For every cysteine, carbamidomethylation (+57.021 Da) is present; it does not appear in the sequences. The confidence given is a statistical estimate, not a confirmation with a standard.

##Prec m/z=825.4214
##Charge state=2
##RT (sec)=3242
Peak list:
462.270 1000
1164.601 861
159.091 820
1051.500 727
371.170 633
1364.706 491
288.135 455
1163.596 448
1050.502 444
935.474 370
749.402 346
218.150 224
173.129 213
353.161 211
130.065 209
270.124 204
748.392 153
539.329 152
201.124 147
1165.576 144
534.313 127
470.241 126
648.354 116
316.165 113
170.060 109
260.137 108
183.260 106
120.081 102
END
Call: WTTVLDWTNAPFAK (confidence 90%)
Monoisotopic mass: 1648.8249 Da | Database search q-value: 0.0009 | Protein match: Acetyl-coenzyme A synthetase (acsA, A0A9R0P7A7) | Residues: 59-72 | Measured neutral mass: 1648.828 Da
Identified fragments: 218.150 [y2 +AK] | 462.270 [y4 +PF] | 748.392 [y7 +TNA] | 288.135 [b2 +WT] | 201.124 [y2-NH3] | 270.124 [b2-H2O] | 371.170 [b3-H2O] | 470.241 [b4-H2O] | 260.137 [a2] | 316.165 [int. APF] | 120.081 [imm. F] | 159.091 [imm. W]

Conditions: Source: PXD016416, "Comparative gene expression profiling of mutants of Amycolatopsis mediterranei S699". Sample organism: Amycolatopsis mediterranei S699. Sample details: material: cells. Proteolysis was carried out with trypsin. Recorded on Q Exactive.